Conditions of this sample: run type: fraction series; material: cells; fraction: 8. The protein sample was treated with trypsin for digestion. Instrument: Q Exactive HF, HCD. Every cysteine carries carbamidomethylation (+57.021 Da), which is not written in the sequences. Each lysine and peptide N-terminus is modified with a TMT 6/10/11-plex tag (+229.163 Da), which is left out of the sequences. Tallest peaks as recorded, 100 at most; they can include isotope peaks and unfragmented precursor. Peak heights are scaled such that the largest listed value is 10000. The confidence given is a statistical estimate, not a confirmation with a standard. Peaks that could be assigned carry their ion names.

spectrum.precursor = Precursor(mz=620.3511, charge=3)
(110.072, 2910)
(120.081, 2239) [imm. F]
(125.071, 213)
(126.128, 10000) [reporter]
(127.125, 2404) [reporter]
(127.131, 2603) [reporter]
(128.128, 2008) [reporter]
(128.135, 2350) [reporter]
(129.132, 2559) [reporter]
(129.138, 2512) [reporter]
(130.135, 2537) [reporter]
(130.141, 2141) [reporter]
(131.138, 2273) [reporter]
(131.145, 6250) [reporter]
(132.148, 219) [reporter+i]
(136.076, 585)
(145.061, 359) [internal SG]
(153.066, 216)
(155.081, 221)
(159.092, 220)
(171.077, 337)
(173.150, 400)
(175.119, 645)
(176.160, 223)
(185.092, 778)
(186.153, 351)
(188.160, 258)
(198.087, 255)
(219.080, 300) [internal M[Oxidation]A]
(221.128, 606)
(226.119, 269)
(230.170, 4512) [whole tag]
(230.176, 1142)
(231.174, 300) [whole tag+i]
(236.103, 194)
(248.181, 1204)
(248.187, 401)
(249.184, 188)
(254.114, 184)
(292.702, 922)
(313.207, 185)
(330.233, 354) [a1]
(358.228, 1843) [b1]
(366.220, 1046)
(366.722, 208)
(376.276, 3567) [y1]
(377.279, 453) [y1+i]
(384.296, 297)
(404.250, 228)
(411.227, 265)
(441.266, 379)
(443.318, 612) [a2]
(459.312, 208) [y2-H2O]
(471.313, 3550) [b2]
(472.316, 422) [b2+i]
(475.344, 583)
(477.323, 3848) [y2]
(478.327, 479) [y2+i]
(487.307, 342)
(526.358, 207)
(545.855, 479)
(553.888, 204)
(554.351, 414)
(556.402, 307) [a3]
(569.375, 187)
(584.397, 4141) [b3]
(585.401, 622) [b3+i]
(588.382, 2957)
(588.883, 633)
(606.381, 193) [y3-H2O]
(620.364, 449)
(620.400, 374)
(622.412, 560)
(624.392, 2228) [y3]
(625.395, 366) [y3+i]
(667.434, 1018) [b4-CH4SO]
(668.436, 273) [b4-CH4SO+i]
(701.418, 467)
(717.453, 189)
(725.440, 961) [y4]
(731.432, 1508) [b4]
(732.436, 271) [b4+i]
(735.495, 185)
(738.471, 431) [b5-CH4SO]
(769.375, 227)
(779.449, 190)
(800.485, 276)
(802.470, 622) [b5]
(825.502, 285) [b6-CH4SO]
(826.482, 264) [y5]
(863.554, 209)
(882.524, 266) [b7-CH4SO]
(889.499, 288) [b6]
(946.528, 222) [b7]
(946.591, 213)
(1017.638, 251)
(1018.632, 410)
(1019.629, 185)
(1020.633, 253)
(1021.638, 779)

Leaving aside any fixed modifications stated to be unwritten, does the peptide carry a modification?
Yes; oxidation on M4.

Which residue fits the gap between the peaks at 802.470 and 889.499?
Gap 87.029: serine (S), residue mass 87.032.

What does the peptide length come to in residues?
The peptide is 13 residues long.

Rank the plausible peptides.
QILM[Oxidation]ASGSTTFTK
Certainty: 99%

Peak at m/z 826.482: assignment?
The ion observed at m/z 826.482 is y5. It represents the last 5 residues (TTFTK), charge 1+.

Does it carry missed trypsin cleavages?
It has none.

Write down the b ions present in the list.
b1, b2, b3, b4, b5, b6 and b7.